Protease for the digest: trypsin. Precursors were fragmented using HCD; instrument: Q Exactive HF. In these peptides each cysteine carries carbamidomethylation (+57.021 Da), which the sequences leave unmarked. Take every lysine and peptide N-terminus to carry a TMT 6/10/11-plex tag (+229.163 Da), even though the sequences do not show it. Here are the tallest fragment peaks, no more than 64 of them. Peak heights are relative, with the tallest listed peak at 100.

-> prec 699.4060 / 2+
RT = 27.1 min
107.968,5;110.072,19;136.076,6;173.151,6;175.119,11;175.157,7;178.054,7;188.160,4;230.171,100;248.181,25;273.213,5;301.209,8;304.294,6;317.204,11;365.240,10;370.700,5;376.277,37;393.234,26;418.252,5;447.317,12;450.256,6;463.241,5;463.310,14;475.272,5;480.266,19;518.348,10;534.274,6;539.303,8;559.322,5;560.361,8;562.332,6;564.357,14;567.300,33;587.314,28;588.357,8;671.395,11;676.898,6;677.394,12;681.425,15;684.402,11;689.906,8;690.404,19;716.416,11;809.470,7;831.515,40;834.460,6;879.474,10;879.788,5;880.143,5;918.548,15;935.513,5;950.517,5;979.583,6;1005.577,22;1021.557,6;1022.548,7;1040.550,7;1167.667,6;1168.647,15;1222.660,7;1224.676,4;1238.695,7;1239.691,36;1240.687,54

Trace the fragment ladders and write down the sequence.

The precursor ion (m/z 699.4060, charge 2+) has a neutral mass of 1396.797 Da.

y series, C-terminal residue first, counted from water plus a proton (19.018):
y1 376.277: +357.259 = K(+229.16)
y2 463.310: +87.033 = S
y3 564.357: +101.047 = T
y(n) 831.515: +267.158 = an unread stretch
y(n) 918.548: +87.033 = S
y(n) 1005.577: +87.029 = S
From the end of the y ladder to the whole peptide (MH+): 392.23 = Y with the terminal +229.16

b ions in order from the N-terminus, measured from a proton (1.007):
b1 393.234: +392.227 = Y with the terminal +229.16
b2 480.266: +87.032 = S
b3 567.300: +87.034 = S
b(n) 834.460: +267.160 = an unread stretch
b(n) 935.513: +101.053 = T
b(n) 1022.548: +87.035 = S
The whole peptide (MH+ - H2O) lies 357.25 above the last b ion, matching K(+229.16)

Result: YSS<267.160>TSK, incomplete where a mass is shown.

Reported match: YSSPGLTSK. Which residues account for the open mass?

267.160: PGL, 267.158 by calculation
Whole peptide: calculated 1396.797 Da, measured 1396.797.

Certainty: 99%
Annotated peaks:
m/z 376.277: y1
m/z 463.310: y2
m/z 564.357: y3
m/z 831.515: y6
m/z 918.548: y7
m/z 1005.577: y8
m/z 393.234: b1
m/z 480.266: b2
m/z 567.300: b3
m/z 834.460: b6
m/z 935.513: b7
m/z 1022.548: b8
m/z 365.240: a1
m/z 539.303: a3
m/z 690.404: parent-H2O++
m/z 136.076: Y immonium
m/z 230.171: intact tag